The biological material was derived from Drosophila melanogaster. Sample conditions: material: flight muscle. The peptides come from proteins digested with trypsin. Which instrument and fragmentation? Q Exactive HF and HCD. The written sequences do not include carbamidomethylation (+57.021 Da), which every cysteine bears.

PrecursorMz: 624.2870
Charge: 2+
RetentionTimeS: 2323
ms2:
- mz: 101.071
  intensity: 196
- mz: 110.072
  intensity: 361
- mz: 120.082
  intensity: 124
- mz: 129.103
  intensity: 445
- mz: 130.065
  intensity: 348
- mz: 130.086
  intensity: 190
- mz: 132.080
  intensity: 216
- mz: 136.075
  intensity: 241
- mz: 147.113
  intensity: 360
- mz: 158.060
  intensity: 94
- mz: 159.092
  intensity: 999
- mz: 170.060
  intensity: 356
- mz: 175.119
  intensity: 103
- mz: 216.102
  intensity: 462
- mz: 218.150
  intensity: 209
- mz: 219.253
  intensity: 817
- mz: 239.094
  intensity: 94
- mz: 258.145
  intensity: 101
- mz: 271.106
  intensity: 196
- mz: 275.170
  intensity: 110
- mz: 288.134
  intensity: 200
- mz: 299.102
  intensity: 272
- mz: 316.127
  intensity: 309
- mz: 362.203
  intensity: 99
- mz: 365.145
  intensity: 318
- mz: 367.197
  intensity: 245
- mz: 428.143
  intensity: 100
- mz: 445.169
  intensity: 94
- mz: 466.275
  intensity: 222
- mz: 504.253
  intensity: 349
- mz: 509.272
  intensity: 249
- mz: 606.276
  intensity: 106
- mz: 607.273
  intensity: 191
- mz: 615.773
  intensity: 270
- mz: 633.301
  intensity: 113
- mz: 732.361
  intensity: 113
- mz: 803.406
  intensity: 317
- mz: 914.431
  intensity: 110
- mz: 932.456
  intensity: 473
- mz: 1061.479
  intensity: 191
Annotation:
147.113: y1 +K
367.197: y3 +YG
504.253: y4 +H
633.301: y5 +E
732.361: y6 +V
803.406: y7 +A
932.456: y8 +E
1061.479: y9 +E
316.127: b2 +WE
445.169: b3 +E
129.103: y1-H2O
130.086: y1-NH3
914.431: y8-H2O
288.134: a2
615.773: parent-NH3 2+
110.072: imm(H)
136.075: imm(Y)
159.092: imm(W)
Best hit: WEEAVEHYGK
Conf.: 0.99
Modified residues: none
Formula: C57H78N14O18
Calculated monoisotopic mass: 1246.5619 Da
Explained intensity: 52%
Bond coverage: 8 of 9
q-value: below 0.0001
Observed mass: 1246.559 Da